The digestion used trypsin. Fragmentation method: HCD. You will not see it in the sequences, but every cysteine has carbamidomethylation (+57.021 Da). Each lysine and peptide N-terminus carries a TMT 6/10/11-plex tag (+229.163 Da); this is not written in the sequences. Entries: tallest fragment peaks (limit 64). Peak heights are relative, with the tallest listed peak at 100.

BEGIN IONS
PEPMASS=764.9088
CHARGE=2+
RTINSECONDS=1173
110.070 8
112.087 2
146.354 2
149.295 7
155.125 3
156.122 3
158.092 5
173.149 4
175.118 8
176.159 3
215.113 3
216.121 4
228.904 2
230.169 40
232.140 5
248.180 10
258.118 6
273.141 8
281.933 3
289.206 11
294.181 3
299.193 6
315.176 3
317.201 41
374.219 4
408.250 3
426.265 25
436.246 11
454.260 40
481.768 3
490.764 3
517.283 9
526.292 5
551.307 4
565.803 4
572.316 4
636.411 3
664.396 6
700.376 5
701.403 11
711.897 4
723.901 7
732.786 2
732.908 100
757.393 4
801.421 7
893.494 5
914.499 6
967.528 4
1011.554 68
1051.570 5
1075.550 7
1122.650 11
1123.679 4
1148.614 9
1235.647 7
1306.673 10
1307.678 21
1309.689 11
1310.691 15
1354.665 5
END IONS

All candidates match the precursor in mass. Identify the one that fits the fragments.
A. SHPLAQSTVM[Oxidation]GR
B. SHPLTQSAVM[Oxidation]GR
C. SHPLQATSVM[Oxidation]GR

Option B. Matched ions (b and y): 9 for A, 11 for B and 9 for C.

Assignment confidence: 0.99
Peak annotations:
mz,ion
110.070,imm H
112.087,imm R-NH3
158.092,y1-NH3
175.118,y1
215.113,y2-NH3
230.169,cleaved tag
232.140,y2
289.206,a1
315.176,y3-CH4SO
317.201,b1
426.265,a2
436.246,b2-H2O
454.260,b2
481.768,b7-H2O++
490.764,b7++
517.283,b8-H2O++
526.292,b8++
551.307,b3
572.316,y6-CH4SO
664.396,b4
700.376,y7-CH4SO
732.908,prec-CH4SO++
801.421,y8-CH4SO
893.494,b6
914.499,y9-CH4SO
1011.554,y10-CH4SO
1051.570,b8
1075.550,y10
1148.614,y11-CH4SO